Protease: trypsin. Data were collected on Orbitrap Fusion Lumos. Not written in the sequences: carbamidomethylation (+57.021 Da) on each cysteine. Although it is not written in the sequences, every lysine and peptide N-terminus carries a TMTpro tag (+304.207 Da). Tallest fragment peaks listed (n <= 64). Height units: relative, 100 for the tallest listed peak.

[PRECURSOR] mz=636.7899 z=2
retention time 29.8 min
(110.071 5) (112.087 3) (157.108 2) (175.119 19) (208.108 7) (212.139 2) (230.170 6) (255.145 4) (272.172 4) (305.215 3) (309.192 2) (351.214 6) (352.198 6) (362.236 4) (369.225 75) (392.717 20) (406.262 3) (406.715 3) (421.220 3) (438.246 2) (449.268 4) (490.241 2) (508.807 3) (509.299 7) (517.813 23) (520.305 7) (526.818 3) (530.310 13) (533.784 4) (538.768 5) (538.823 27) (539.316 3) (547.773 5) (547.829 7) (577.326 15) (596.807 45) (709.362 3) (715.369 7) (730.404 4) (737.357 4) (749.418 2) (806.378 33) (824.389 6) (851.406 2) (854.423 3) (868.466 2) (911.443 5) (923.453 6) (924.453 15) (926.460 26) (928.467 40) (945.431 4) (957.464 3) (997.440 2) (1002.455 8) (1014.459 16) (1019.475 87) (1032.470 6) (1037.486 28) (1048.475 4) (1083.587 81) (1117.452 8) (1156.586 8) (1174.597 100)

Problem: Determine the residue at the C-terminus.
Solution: That is arginine (R).

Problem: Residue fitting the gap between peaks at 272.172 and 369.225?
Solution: It works out to 97.053, which fits proline (P) (residue mass 97.053).

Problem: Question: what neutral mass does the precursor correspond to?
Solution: With 1.00728 as the proton mass, (m/z − 1.00728) × 2 = 1271.565 Da.

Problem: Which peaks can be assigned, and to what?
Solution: y1+ (175.119), y2+ (272.172), y3+ (369.225), b1+ (362.236), b2+ (449.268), b3+ (520.305), b4+ (577.326), b5+ (737.357), y1-H2O+ (157.108), y2-NH3+ (255.145), y3-H2O+ (351.214), y3-NH3+ (352.198), y4-H3PO4+ (438.246), b6-H3PO4+ (806.378), a5+ (709.362), R-NH3 immonium (112.087), whole tag (305.215)

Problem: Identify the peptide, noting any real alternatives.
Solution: GSAGCS(+79.97)PPR - almost certain, 99%